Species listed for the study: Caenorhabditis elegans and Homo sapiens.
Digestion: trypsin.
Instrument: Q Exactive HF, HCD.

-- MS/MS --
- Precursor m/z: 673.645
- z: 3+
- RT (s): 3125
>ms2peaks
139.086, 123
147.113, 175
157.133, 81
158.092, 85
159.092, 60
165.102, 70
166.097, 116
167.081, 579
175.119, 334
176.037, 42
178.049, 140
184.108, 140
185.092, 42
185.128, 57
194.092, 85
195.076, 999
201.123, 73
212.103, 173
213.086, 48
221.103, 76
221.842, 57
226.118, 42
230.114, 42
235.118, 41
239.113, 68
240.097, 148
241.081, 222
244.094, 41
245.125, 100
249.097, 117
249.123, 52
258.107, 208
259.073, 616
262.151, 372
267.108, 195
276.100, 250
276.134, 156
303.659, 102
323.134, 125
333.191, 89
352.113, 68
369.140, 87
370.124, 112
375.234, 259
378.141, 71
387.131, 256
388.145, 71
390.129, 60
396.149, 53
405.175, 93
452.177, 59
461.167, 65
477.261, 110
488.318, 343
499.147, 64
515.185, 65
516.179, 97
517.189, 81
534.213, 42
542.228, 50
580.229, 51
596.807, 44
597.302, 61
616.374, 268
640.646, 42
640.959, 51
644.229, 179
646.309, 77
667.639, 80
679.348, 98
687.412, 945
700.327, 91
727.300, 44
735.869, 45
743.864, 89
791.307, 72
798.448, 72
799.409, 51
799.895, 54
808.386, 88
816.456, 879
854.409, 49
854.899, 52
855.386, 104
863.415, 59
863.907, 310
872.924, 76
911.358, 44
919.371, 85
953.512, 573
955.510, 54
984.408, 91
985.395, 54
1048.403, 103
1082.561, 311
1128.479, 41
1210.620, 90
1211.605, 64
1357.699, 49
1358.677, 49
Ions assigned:
m/z 175.119: y1 +R
m/z 262.151: y2 +S
m/z 375.234: y3 +L
m/z 488.318: y4 +L
m/z 616.374: y5 +Q
m/z 687.412: y6 +A
m/z 816.456: y7 +E
m/z 953.512: y8 +H
m/z 477.261: y8^2
m/z 1082.561: y9 +E
m/z 1210.620: y10 +Q
m/z 679.348: y11^2 +F
m/z 743.864: y12^2 +E
m/z 808.386: y13^2 +E
m/z 276.100: b2 +QM(ox)
m/z 158.092: y1-NH3
m/z 245.125: y2-NH3
m/z 798.448: y7-H2O
m/z 596.807: y10-H2O^2
m/z 597.302: y10-NH3^2
m/z 863.415: y14-H2O^2
m/z 863.907: y14-NH3^2
m/z 212.103: b2-CH4SO
m/z 259.073: b2-NH3
m/z 387.131: b3-NH3
m/z 515.185: b4-H2O
m/z 516.179: b4-NH3
m/z 644.229: b5-H2O
m/z 791.307: b6-H2O
m/z 1048.403: b8-H2O
m/z 667.639: prec-H2O^3
m/z 201.123: internal LS
m/z 230.114: internal QE-CO
m/z 239.113: internal EH-CO
m/z 240.097: internal QE-H2O
m/z 249.097: internal EH-H2O
m/z 258.107: internal QE
m/z 267.108: internal EH
m/z 276.134: internal FQ
m/z 378.141: internal EHE-H2O
m/z 396.149: internal EHE
m/z 405.175: internal EFQ
Putative peptide: QM(ox)QEEFQEHEAQLLSR
P(correct): 0.99
Other candidates: none in contention
Formula: C84H131N25O31S
Monoisotopic mass: 2017.9164 Da
Protein match: Mitochondrial ubiquitin ligase activator of NFKB 1 (MUL1, Q969V5)
Position in protein: 274-289